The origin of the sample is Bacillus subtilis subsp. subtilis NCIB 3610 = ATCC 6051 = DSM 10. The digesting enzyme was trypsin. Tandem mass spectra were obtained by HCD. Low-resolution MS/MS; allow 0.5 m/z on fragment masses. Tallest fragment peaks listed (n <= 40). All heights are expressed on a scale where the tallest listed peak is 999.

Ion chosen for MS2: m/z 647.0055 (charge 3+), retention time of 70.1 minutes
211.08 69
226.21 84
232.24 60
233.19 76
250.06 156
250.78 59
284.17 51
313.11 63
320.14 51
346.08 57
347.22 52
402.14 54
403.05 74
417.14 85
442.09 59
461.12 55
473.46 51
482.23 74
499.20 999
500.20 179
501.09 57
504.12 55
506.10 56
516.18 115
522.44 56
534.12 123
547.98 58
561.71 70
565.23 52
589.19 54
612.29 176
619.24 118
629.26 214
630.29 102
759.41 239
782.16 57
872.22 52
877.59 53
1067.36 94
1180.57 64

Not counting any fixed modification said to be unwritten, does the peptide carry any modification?
Nope.

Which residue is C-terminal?
Arginine (R)

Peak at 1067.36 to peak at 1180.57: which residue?
Here the gap is 113.21, a match for leucine or isoleucine (L/I) with its residue mass of 113.08.

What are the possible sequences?
1. GAALEFDFTDLFIPQVR (prob. 99%)

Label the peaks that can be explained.
y3 (402.14), y4 (499.20), y4 2+ (250.06), y5 (612.29), y6 (759.41), b4 (313.11), b5 (442.09), b6 (589.19), b10 (1067.36), b10 2+ (534.12), b11 (1180.57), y4-NH3 (482.23), b8-H2O 2+ (417.14), y4 isotope (500.20)

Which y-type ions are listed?
y3, y4, y5 and y6.